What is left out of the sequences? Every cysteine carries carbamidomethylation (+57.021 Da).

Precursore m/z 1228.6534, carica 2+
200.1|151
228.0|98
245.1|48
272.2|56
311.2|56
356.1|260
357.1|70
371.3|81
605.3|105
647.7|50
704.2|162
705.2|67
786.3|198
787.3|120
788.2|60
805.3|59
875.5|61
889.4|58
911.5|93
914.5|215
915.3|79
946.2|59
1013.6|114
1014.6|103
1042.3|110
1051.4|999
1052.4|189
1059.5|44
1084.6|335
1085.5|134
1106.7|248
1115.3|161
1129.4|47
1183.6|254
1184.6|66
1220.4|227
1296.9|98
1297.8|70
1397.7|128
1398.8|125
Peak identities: 1051.4 (y20++), 1084.6 (y10), 356.1 (b3), 1183.6 (y11), 1220.4 (prec-NH3++), 914.5 (y8), 786.3 (y7), 1115.3 (y21++), 200.1 (a2), 1085.5 (y10 isotope), 1397.7 (y13), 1398.8 (y13 isotope), 787.3 (y7 isotope), 1013.6 (y9), 1296.9 (y12), 228.0 (b2), 915.3 (y8 isotope), 357.1 (b3 isotope), 1297.8 (y12 isotope), 1184.6 (y11 isotope), 889.4 (b8), 272.2 (y2), 1059.5 (b10)
First choice: NLQPGSEYAVTLVAVKGNQQSPR [confident]
Error: +4.2 ppm | Share of listed intensity explained: 72% | Cleavages seen: 11 of 22 | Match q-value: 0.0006 | Observed mass: 2455.292 Da | Order taken from the database: N1-L2, P4-Y8, A9-V10, G17-S21, P22-R23

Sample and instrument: The sample under study is from Sus scrofa domesticus. The sample: strain: Duroc; material: seminal plasma extracellular vesicles; method: nano-LC C18, Orbitrap Fusion Lumos, positive mode, data-dependent acquisition. The peptides come from proteins digested with trypsin. Note that fragmentation was by HCD. Fragment masses are of low resolution, good to about 0.5 m/z.